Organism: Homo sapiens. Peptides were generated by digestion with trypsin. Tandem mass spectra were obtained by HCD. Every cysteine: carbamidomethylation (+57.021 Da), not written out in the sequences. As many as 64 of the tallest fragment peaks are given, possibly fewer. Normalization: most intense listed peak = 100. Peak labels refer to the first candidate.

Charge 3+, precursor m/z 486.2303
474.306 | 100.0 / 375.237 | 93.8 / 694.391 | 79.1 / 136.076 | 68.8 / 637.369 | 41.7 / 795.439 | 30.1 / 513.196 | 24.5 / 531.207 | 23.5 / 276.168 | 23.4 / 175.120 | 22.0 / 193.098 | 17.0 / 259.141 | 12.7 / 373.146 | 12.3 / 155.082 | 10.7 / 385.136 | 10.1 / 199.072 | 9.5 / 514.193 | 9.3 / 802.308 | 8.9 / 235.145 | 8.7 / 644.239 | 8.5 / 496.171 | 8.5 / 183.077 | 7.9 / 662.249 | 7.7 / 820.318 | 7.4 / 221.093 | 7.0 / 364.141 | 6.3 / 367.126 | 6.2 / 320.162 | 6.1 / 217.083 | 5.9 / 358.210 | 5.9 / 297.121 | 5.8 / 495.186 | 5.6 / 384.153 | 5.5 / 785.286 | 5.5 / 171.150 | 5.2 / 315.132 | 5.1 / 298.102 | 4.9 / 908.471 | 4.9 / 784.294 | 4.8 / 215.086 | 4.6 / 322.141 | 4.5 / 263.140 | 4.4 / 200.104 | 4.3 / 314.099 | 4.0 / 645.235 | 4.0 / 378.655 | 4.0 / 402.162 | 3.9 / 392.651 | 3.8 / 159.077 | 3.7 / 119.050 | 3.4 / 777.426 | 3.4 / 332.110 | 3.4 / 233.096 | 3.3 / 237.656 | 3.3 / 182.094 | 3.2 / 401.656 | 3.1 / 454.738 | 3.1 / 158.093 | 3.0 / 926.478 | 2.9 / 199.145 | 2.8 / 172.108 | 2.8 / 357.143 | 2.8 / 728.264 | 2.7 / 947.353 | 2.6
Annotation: 175.120 y1 | 276.168 y2 | 375.237 y3 | 474.306 y4 | 237.656 y4++ | 637.369 y5 | 694.391 y6 | 795.439 y7 | 926.478 y8 | 200.104 b2 | 315.132 b3 | 402.162 b4 | 531.207 b5 | 662.249 b6 | 820.318 b8 | 158.093 y1-NH3 | 259.141 y2-NH3 | 358.210 y3-NH3 | 777.426 y7-H2O | 908.471 y8-H2O | 454.738 y8-H2O++ | 182.094 b2-H2O | 183.077 b2-NH3 | 297.121 b3-H2O | 298.102 b3-NH3 | 384.153 b4-H2O | 385.136 b4-NH3 | 513.196 b5-H2O | 644.239 b6-H2O | 802.308 b8-H2O | 172.108 a2 | 159.077 int. TG | 171.150 int. VV-CO | 193.098 int. GY-CO | 199.072 int. SE-H2O | 199.145 int. VV | 215.086 int. MT-H2O | 217.083 int. SE | 221.093 int. GY | 233.096 int. MT | 235.145 int. YV-CO | 263.140 int. YV | 314.099 int. DSE-H2O | 320.162 int. GYV | 322.141 int. TGY | 332.110 int. DSE | 136.076 Imm-Y
Peptide: QADSEMTGYVVTR, 0.99
Formula: C60H97N17O23S; Calculated mass: 1455.6664 Da; Error: +1.8 ppm; Share of listed intensity explained: 88%; Bonds covered: 11 of 12; Protein match: Mitogen-activated protein kinase 12 (MAPK12, P53778); Position in protein: 177-189; Order not shown by the fragments: Q1-A2